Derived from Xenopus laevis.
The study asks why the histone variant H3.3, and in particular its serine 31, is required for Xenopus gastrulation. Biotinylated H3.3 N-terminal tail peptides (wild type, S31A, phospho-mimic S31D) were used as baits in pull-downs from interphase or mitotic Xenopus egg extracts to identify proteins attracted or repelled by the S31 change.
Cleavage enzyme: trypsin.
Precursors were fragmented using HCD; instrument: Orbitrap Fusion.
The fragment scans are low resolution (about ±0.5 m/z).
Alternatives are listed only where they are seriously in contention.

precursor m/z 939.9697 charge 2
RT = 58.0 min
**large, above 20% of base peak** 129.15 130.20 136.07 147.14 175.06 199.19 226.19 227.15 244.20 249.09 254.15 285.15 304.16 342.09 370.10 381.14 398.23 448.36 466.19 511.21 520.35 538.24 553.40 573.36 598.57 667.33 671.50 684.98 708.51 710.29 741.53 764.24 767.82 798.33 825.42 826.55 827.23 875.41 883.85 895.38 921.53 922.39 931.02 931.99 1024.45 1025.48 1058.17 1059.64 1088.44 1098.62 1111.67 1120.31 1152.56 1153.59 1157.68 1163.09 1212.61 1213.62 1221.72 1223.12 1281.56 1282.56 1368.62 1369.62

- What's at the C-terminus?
  R (arginine).

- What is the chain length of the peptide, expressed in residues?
  Number of residues: 16.

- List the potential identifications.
  LLGNLSEKEMSMLEER
How sure: high

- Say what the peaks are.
  y1+ (175.06) | y2+ (304.16) | y6+ (764.24) | y7+ (895.38) | y8+ (1024.45) | y9+ (1152.56) | y10+ (1281.56) | y11+ (1368.62) | y11++ (684.98) | y12++ (741.53) | y13++ (798.33) | b2+ (227.15) | b4+ (398.23) | b5+ (511.21) | b12++ (667.33) | b4-NH3+ (381.14) | b7-NH3+ (710.29) | b10-NH3+ (1098.62) | a2+ (199.19) | parent-H2O++ (931.02) | y8+ 13C (1025.48) | y9+ 13C (1153.59) | y10+ 13C (1282.56) | y11+ 13C (1369.62)